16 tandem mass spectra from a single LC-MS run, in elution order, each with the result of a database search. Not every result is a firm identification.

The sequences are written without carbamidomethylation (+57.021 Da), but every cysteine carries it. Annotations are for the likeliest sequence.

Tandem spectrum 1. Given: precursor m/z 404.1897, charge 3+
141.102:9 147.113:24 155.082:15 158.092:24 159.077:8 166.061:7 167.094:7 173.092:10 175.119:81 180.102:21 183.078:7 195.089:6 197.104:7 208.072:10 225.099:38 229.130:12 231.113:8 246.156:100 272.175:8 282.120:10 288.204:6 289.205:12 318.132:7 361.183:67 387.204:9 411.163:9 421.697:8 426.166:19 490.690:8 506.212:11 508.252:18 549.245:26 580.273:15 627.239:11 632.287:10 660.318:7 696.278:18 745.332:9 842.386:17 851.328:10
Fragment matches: y1 at 147.113, y7 at 745.332, y8 at 842.386, y8 2+ at 421.697, b2-H2O at 183.078, a2 at 173.092
ID: EAAPPGSADHMK, fairly high, 90%

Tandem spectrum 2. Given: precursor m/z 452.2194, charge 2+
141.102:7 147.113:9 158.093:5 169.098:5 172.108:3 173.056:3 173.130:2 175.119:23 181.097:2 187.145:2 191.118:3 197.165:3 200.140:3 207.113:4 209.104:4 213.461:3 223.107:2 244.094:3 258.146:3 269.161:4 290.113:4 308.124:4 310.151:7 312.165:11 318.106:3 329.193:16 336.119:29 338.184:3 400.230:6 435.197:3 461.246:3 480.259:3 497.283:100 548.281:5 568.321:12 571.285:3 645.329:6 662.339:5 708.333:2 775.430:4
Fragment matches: y1 at 175.119, y3 at 329.193, y4 at 400.230, y5 at 497.283, y6 at 568.321, b2 at 173.056, b3 at 336.119, y1-NH3 at 158.093, y3-NH3 at 312.165, y5-NH3 at 480.259, b3-H2O at 318.106, a3 at 308.124, internal AP-CO at 141.102, internal AP at 169.098
ID: GDYAPAPGR, high, 99%

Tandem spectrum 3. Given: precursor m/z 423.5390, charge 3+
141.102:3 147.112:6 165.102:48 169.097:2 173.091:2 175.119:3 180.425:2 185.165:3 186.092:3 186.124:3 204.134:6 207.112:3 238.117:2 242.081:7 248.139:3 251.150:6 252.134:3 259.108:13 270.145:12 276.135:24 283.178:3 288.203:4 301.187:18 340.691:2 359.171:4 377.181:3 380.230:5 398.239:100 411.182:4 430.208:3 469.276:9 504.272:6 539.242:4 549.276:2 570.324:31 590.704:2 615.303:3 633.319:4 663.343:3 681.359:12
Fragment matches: y1 at 175.119, y2 at 288.203, y4 at 504.272, y5 at 633.319, b2 at 251.150, b3 at 411.182, b4 at 539.242, y5-H2O at 615.303
ID: LHCQPESELR, fairly high, 90%

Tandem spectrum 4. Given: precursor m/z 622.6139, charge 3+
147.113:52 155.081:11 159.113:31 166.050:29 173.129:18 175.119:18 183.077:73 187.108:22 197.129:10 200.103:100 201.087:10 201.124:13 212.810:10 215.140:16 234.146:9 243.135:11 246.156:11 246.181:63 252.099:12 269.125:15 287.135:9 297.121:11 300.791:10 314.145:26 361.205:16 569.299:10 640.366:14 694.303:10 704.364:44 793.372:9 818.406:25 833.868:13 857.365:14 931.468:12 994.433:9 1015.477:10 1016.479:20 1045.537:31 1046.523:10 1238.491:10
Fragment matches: y1 at 147.113, y2 at 246.181, y3 at 361.205, y6 at 694.303, y7 at 857.365, y8 at 994.433, y10 at 1238.491, y14 2+ at 833.868, b2 at 200.103, b3 at 287.135, y7-CH4SO at 793.372, b2-NH3 at 183.077, b3-H2O at 269.125, internal SV-CO at 159.113, internal SV at 187.108, internal LE-CO at 215.140, internal LE at 243.135
ID: AQSVLEEDHYGM[Oxidation]EDVK, high, 99%

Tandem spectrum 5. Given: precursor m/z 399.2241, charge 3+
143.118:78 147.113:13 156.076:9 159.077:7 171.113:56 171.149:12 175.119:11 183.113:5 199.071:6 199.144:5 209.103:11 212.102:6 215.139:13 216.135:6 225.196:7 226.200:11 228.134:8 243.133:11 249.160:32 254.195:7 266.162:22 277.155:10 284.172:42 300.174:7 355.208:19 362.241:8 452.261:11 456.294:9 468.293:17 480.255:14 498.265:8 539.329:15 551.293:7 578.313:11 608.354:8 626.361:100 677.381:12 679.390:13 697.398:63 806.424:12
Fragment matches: y1 at 147.113, y3 at 362.241, y5 at 578.313, y6 at 677.381, y7 at 806.424, b2 at 277.155, a2 at 249.160
ID: LYLEVTDSKK, fairly high, 90%

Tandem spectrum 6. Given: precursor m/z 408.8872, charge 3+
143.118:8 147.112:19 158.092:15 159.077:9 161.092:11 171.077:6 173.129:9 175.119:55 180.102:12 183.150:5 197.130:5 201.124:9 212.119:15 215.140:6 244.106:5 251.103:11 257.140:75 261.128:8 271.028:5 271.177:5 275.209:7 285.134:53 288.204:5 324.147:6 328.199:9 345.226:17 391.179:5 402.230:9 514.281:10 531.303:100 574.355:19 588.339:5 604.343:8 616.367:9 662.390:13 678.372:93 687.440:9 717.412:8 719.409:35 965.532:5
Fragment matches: y1 at 147.112, y2 at 275.209, y5 at 574.355, y6 at 687.440, y8 at 965.532, b2-H2O at 171.077, a2 at 161.092
ID: TSADYIDALKK, fairly high, 90%

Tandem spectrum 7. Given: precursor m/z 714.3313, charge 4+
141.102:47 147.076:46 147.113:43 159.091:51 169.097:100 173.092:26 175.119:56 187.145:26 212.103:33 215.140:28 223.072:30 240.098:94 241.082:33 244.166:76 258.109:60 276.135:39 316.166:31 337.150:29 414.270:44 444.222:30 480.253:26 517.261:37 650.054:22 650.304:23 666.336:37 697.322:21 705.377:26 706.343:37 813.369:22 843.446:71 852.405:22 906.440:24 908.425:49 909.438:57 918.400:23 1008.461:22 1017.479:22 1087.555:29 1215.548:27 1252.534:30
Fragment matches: y1 at 175.119, y4 at 480.253, y5 at 666.336, y6 at 813.369, y23 4+ at 650.054, b2 at 258.109, b2-H2O at 240.098, b2-NH3 at 241.082, b3-H2O at 337.150, internal PAF at 316.166, internal QPAF at 444.222, imm(W) at 159.091, y23 4+ iso1 at 650.304
ID: EQPAFQYSSHVSLQASSGHM[Oxidation]WGTFR, fairly high, 90%

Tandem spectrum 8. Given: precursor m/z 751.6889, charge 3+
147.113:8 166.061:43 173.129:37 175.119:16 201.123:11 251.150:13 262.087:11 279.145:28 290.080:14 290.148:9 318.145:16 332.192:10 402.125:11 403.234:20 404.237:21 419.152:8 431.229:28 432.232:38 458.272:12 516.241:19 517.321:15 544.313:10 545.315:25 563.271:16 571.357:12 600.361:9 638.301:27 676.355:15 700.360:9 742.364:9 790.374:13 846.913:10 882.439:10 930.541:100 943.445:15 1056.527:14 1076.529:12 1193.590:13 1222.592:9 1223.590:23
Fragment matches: y1 at 175.119, y2 at 290.148, y4 at 516.241, y6 at 700.360, y8 at 943.445, y9 at 1056.527, y10 at 1193.590, y15 2+ at 846.913, y16 2+ at 882.439, b2 at 201.123, a2 at 173.129
ID: SICEAGEAELHIQDALPEDR, high, 99%

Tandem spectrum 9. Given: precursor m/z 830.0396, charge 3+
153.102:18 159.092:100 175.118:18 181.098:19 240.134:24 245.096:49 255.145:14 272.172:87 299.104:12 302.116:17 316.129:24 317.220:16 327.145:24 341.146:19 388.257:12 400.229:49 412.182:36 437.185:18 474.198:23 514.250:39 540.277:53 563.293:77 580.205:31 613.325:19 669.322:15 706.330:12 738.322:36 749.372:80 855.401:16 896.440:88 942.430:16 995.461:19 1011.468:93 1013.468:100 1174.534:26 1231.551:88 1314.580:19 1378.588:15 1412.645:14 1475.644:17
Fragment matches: y1 at 175.118, y2 at 272.172, y3 at 400.229, y4 at 563.293, y5 at 749.372, y6 at 896.440, y7 at 1011.468, y8 at 1174.534, y9 at 1231.551, y10 at 1378.588, y11 at 1475.644, y11 2+ at 738.322, b4 at 474.198, b9 at 942.430, b10 at 1013.468, b13 at 1314.580, y2-NH3 at 255.145, b3-H2O at 327.145, b10-H2O at 995.461, internal PM[Oxidation] at 245.096, internal PM[Oxidation]G at 302.116, internal WE at 316.129, internal PGGE at 341.146, internal PGGEA at 412.182, internal PM[Oxidation]GYD at 580.205, imm(W) at 159.092
ID: GTWEKPGGEAPM[Oxidation]GYDFWYQPR, high, 99%

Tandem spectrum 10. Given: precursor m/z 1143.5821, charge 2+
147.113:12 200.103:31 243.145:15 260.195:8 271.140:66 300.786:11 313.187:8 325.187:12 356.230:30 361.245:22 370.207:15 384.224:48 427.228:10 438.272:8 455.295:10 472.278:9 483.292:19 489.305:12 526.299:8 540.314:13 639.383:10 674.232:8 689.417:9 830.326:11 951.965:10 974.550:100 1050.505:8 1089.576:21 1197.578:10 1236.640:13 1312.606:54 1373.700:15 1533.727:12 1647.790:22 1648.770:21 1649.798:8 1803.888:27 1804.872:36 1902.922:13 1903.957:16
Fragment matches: y1 at 147.113, y2 at 260.195, y3 at 361.245, y4 at 489.305, y6 at 689.417, y9 at 974.550, y10 at 1089.576, y11 at 1236.640, y12 at 1373.700, y13 at 1533.727, y14 at 1647.790, y16 at 1803.888, y17 at 1902.922, y17 2+ at 951.965, b3 at 200.103, b4 at 271.140, b5 at 384.224, b6 at 483.292, b7 at 540.314, b8 at 639.383, b11 at 1050.505, b12 at 1197.578, b13 at 1312.606, y4-NH3 at 472.278, a4 at 243.145, a5 at 356.230, a6 at 455.295, internal GAAI at 313.187, internal VGVN at 370.207
ID: AGAAIVGVNCHFDPSTSLQTIK, high, 99%

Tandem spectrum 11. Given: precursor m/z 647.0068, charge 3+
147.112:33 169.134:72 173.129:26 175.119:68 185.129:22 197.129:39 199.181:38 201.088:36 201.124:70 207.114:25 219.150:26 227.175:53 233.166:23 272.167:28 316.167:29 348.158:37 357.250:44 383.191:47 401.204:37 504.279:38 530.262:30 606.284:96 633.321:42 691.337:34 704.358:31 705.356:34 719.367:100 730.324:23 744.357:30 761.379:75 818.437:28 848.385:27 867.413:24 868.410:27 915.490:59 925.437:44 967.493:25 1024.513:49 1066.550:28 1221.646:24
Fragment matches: y1 at 175.119, y5 at 606.284, y6 at 719.367, y7 at 818.437, y8 at 915.490, b8 at 925.437, b9 at 1024.513, y7-NH3 2+ at 401.204, internal AFP at 316.167, internal PHELEV at 705.356
ID: TAFPHELEVPVLSESQR, fairly high, 90%

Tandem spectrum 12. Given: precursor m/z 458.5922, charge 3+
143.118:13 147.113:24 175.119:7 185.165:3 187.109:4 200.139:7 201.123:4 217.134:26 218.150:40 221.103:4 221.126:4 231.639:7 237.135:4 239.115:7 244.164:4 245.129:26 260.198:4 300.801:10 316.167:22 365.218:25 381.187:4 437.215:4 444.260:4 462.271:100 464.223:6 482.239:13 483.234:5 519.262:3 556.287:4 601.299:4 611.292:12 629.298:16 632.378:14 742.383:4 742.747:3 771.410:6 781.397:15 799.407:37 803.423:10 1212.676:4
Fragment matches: y1 at 147.113, y2 at 218.150, y3 at 365.218, y4 at 462.271, y4 2+ at 231.639, y6 at 632.378, b4 at 381.187, b5 at 482.239, b6 at 629.298, b7 at 742.383, b8 at 799.407, y2-H2O at 200.139, y2-NH3 at 201.123, y4-H2O at 444.260, y11-NH3 at 1212.676, b5-H2O at 464.223, b6-H2O at 611.292, b8-H2O at 781.397, a8 at 771.410, internal PF-CO at 217.134, internal HT-H2O at 221.103, internal VH at 237.135, internal HT at 239.115, internal PF at 245.129, internal PFA at 316.167
ID: SGVHTFLGIPFAK, high, 99%

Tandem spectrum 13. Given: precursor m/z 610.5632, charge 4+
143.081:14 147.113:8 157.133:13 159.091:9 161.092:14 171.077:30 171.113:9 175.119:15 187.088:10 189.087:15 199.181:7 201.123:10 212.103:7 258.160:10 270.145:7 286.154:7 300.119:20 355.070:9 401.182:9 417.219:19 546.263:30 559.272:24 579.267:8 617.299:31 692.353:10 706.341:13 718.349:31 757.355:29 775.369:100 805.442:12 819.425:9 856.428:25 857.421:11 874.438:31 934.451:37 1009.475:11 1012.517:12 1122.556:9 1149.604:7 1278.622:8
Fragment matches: y1 at 175.119, y3 at 417.219, y4 at 546.263, y5 at 617.299, y6 at 718.349, y7 at 775.369, y8 at 874.438, b2 at 189.087, b9 at 1009.475, b10 at 1122.556, y7-H2O at 757.355, y8-H2O at 856.428, y8-NH3 at 857.421, y10-H2O at 1012.517, b2-H2O at 171.077, b3-H2O at 300.119, b12-H2O at 1278.622, a2 at 161.092, internal IG at 171.113, internal IS at 201.123, internal PCAHL at 579.267, internal PCAHLL at 692.353
ID: STEPCAHLLISSIGVVGTAEQNR, fairly high, 90%

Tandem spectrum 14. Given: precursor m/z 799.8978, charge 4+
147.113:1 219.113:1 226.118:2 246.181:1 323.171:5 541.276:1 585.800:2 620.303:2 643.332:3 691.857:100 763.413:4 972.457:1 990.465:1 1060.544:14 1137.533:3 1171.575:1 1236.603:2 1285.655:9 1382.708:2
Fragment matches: y1 at 147.113, b11 2+ at 620.303
ID: NYSEGLTVHTHIVSTSNFSETSAFMPVLK, low, 60%

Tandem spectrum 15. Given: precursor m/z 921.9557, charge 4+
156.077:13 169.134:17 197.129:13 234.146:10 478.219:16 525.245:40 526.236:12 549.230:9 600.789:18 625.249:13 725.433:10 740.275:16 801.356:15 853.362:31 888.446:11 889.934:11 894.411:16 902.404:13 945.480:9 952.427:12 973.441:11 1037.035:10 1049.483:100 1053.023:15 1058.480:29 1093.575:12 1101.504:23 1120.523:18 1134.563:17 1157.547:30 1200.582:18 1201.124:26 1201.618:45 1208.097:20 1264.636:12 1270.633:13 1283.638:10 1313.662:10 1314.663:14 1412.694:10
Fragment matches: y2 at 234.146, y6 at 725.433, y15 2+ at 888.446, y18 2+ at 1053.023, y19 2+ at 1134.563, y20 2+ at 1208.097, y21 2+ at 1264.636, b5 at 549.230, b10 at 1058.480, b11 at 1157.547, b12 at 1270.633
ID: YPSSNPESPVVIFYSEIGHEEFSNIHHQLISK, fairly high, 90%

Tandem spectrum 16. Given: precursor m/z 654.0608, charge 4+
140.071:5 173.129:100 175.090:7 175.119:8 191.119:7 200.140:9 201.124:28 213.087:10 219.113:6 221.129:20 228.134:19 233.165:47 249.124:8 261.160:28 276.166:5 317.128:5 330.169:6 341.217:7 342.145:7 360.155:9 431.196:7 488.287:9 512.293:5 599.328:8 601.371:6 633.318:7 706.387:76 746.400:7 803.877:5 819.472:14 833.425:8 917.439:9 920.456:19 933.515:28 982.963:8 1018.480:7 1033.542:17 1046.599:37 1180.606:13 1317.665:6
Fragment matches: y1 at 175.119, y2 at 276.166, y4 at 512.293, y5 at 599.328, y6 at 746.400, y7 at 833.425, y8 at 920.456, y9 at 1033.542, y10 at 1180.606, y11 at 1317.665, y13 2+ at 803.877, y15 2+ at 917.439, y16 2+ at 982.963, y17 2+ at 1018.480, b2 at 201.124, b3 at 330.169, a2 at 173.129, internal FA-CO at 191.119, internal NI-CO at 200.140, internal FA at 219.113, internal TF-CO at 221.129, internal NI at 228.134, internal FL-CO at 233.165, internal TF at 249.124, internal FL at 261.160, internal AMN at 317.128
ID: SIETFAMNICEHFLSSFSHVTR, high, 99%

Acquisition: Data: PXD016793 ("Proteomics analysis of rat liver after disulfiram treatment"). The sample comes from Rattus norvegicus. The sample: strain: Sprague-Dawley; material: liver; treatment: disulfiram; dose: 100 mg/kg body weight; medium: standard diet; time: 12 weeks. The digestion used trypsin. Instrument used: Q Exactive. Fragmentation used: HCD.